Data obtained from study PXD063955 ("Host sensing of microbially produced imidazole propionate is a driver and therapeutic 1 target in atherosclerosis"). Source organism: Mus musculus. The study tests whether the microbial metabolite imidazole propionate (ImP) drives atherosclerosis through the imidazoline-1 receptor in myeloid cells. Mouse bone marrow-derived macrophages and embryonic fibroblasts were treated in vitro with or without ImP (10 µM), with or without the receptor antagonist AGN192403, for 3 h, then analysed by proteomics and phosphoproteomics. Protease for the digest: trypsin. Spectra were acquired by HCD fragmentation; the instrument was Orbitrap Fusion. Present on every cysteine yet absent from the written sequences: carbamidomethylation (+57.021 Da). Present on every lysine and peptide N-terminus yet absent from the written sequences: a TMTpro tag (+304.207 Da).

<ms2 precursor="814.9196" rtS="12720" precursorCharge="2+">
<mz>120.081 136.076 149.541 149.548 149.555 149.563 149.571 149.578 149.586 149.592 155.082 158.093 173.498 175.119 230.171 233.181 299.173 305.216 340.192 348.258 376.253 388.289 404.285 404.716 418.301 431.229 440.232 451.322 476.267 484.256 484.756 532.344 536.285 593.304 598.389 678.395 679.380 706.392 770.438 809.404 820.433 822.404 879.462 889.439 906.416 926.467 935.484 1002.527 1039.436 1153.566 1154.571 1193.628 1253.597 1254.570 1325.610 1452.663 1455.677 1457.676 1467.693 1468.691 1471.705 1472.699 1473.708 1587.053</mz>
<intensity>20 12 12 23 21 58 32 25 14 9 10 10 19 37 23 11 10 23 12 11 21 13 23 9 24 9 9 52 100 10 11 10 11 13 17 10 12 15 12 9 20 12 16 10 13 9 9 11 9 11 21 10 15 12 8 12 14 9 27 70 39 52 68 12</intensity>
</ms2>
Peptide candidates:
#1 ACGLNFADLMGR [0.90]
Molecular formula: C63[13C]7H114N18[15N]2O20S2 | Calculated mass: 1627.8135 Da | Mass error: +6.8 ppm | Intensity explained: 27% | Bonds covered: 7 of 11 | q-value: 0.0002 | Source protein: Synaptic vesicle membrane protein VAT-1 homolog (Vat1, Q62465) | Location: 98-109 | Observed mass: 1627.825 Da | Order not shown by the fragments: F6-D8, L9-G11
Assigned peaks: 120.081 (imm F) | 158.093 (y1-NH3) | 175.119 (y1) | 305.216 (whole tag) | 348.258 (a1) | 376.253 (b1) | 476.267 (y4) | 536.285 (b2) | 593.304 (b3) | 678.395 (a4) | 706.392 (b4) | 809.404 (y7) | 820.433 (b5) | 906.416 (y8-NH3) | 1153.566 (b8) | 1253.597 (y11)